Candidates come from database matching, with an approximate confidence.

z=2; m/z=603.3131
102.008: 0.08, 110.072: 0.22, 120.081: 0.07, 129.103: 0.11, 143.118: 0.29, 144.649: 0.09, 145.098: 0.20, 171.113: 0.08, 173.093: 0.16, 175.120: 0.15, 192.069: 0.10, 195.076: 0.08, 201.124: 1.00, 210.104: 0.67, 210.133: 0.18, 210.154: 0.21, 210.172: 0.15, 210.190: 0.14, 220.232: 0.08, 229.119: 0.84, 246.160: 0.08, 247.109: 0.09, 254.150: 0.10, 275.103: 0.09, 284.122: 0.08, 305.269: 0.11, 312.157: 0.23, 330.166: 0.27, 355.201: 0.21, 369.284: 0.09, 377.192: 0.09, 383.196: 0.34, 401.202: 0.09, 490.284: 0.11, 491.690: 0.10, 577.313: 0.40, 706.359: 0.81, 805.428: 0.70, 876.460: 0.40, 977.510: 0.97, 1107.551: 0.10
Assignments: y1 at 175.120, y2 at 246.160, y3 at 377.192, y4 at 490.284, y5 at 577.313, y6 at 706.359, y7 at 805.428, y8 at 876.460, y9 at 977.510, b2 at 229.119, b3 at 330.166, b4 at 401.202, b3-H2O at 312.157, b4-H2O at 383.196, a2 at 201.124, int(AV-CO) at 143.118, int(TA-CO) at 145.098, int(AV) at 171.113, int(TA) at 173.093
Best hit: VETAVESLMAR
Match probability: 99%
Chemical formula: C50H88N14O18S; Monoisotopic mass: 1204.6122 Da; Matched intensity: 70%; Bond coverage: 9 of 10; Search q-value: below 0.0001; Protein: Glycerol-3-phosphate dehydrogenase [NAD(P)+] (gpsA, P46919); Organism: Bacillus subtilis; Order not shown by the fragments: V1-E2

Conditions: Biological source: Bacillus subtilis subsp. subtilis str. 168. Digestion of the proteins employed trypsin. Source instrument: Q Exactive.